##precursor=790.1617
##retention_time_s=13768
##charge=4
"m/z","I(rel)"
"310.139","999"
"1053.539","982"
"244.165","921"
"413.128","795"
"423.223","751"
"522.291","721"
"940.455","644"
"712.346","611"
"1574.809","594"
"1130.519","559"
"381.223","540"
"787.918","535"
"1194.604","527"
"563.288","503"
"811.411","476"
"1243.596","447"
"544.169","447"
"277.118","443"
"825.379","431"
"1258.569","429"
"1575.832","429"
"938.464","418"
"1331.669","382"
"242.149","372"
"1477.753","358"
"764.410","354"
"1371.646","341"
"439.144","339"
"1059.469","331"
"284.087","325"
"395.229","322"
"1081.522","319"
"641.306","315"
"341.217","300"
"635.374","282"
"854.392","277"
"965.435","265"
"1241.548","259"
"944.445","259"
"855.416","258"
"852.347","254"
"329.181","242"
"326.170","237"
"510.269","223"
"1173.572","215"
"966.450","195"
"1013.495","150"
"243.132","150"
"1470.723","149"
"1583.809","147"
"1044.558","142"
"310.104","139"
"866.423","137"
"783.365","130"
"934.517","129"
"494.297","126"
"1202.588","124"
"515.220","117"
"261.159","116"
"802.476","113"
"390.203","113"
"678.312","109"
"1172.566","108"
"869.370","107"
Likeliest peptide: VLQAN(deam)GRDPELFEIPPDLVLEVAMEHPK
Match confidence: secure
Competing matches: none
Modified residues: deamidation on N5
Formula: C142H225N35O44S
Theoretical neutral mass: 3156.6165 Da
Protein: Nitric oxide synthase, inducible (NOS2, P35228)
Location: 308-335
Taxon: Homo sapiens
Stretches of unproven order: V1-Q3, A4-D8, P9-E10, F12-E13, P16-V19, P27-K28
Fragment ions:
244.165  y_2
310.139  int PPD
326.170  int PDL
341.217  b_3
381.223  y_3
390.203  int ELF
395.229  b_4-NH3
423.223  int IPPD
510.269  y_4
522.291  int PPDLV
635.374  int PPDLVL
641.306  y_5
712.346  y_6
787.918  y_14²⁺
811.411  y_7
855.416  b_8
938.464  b_17-NH3²⁺
940.455  y_8
1053.539  y_9
1081.522  b_10
1194.604  b_11
1470.723  b_13
1477.753  y_13
1574.809  y_14
1583.809  b_14

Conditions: Material from Homo sapiens was analysed. Recorded for this sample: material: colon mucosa biopsy (sigmoid); clinical group: ulcerative colitis (non-inflamed tissue); method: nanoLC C18, Q Exactive Plus, positive DDA, label-free. Fragmentation technique: HCD.